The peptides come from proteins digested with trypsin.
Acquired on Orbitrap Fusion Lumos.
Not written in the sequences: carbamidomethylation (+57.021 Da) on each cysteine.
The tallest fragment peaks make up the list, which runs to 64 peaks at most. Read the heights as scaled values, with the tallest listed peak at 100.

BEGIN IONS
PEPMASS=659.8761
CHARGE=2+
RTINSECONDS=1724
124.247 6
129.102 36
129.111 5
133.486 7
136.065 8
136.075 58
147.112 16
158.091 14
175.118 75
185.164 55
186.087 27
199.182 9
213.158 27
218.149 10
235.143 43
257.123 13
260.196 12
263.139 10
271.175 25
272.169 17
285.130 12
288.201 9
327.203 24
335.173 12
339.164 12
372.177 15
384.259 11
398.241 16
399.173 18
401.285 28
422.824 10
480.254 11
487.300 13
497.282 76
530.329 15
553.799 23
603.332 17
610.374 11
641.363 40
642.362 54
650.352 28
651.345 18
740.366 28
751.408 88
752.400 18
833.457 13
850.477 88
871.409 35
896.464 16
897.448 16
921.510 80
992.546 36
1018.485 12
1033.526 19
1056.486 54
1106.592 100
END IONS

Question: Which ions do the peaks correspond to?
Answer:
175.118 y1 +R
272.169 y2 +P
487.300 y4 +SK
650.352 y5 +Y
751.408 y6 +T
850.477 y7 +V
921.510 y8 +A
992.546 y9 +A
1106.592 y10 +N
553.799 y10(2+)
603.332 y11(2+) +V
213.158 b2 +LV
327.203 b3 +N
398.241 b4 +A
158.091 y1-NH3
833.457 y7-NH3
185.164 a2
186.087 int. NA
257.123 int. NAA
136.075 immonium Y

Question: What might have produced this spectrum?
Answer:
1. LVNAAVTYSKPR [high, 99%]